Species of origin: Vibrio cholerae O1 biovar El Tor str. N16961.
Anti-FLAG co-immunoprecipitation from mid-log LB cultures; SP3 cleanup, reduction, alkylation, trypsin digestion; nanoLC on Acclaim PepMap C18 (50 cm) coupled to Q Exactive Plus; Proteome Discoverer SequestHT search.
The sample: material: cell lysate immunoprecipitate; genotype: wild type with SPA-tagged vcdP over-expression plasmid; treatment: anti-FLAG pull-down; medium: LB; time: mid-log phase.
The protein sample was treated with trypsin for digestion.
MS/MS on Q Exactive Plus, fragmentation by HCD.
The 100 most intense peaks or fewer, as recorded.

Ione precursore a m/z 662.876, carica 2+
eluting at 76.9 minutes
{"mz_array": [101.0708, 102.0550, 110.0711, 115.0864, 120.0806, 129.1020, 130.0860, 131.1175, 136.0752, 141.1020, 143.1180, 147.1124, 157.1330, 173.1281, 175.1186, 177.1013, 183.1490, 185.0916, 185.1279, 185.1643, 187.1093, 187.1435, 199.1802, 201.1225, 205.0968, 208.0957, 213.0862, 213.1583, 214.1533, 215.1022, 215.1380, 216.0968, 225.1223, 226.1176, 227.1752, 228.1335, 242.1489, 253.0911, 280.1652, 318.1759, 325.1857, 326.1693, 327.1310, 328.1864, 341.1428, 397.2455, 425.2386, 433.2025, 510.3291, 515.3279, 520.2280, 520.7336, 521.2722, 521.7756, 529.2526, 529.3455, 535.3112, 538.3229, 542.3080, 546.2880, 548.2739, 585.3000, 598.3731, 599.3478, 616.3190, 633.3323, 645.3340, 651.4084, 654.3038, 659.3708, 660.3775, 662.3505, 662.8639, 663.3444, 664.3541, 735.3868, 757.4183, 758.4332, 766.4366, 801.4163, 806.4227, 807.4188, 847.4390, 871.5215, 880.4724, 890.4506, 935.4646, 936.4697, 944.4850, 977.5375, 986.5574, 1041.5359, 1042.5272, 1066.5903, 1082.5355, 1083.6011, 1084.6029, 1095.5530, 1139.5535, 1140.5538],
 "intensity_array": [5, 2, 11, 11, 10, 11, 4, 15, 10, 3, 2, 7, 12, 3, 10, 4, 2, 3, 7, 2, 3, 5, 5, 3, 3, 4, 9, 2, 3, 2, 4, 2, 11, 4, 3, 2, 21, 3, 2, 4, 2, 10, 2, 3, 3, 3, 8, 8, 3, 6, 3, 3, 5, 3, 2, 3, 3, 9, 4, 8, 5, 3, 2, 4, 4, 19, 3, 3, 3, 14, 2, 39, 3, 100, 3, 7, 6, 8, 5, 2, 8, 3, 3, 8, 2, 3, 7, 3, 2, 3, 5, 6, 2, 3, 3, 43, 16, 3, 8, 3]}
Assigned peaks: y(10) 1083.60, b(2) 242.15, y(10) isotope 1084.60, y(6) 659.37, y(1)-H2O 129.10, b(2)-NH3 225.12, int. PDL 326.17, int. PDLVL 538.32, y(7) 758.43, int. PDLV 425.24, y(5) 546.29, y(4) 433.20, y(8) 871.52, y(1) 147.11, immonium Q 101.07, y(9) 986.56, y(3) 318.18, y(1)-NH3 130.09, y(10)++ 542.31, int. PDLVLI 651.41, int. DLV 328.19, a(2) 214.15, int. QPD 341.14, y(6) isotope 660.38
Proposed peptides:
1. IQPDLVLIDGNK, probability 99%
Modified residues: none | Calculated mass: 1323.7398 Da | Share of listed intensity explained: 32% | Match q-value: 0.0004 | Protein: Ribonuclease HII (rnhB, P52021) | Organism: Vibrio cholerae | Stretches of unproven order: I1-Q2, G10-N11